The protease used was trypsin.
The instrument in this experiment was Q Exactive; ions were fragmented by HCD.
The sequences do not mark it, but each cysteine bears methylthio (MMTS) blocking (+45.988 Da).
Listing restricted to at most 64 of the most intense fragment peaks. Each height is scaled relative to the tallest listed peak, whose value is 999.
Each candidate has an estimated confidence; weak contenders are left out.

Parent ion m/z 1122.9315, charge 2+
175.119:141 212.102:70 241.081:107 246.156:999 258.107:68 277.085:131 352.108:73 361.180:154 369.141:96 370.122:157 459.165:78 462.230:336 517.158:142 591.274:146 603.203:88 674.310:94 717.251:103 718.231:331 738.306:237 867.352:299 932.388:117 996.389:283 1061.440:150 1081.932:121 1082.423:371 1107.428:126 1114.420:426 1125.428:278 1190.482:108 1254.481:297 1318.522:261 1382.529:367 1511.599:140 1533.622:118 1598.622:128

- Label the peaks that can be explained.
  y1 +R 175.119 | y2 +A 246.156 | y3 +D 361.180 | y4 +T 462.230 | y5 +E 591.274 | y6 +M[Oxidation] 738.306 | y7 +E 867.352 | y8 +E 996.389 | y9 +E 1125.428 | y10 +E 1254.481 | y11 +Q 1382.529 | b2 +QE 258.107 | y6-CH4SO 674.310 | y8-CH4SO 932.388 | y9-CH4SO 1061.440 | y9-H2O 1107.428 | y10-CH4SO 1190.482 | y13-CH4SO 1533.622 | b2-NH3 241.081 | b3-H2O 369.141 | b3-NH3 370.122 | b4-NH3 517.158 | b6-H2O 717.251 | b6-NH3 718.231 | precursor-NH3 2+ 1114.420 | int(EM[Oxidation]) 277.085

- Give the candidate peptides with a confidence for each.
  QEEM[Oxidation]NSQQEEEEM[Oxidation]ETDAR, 0.99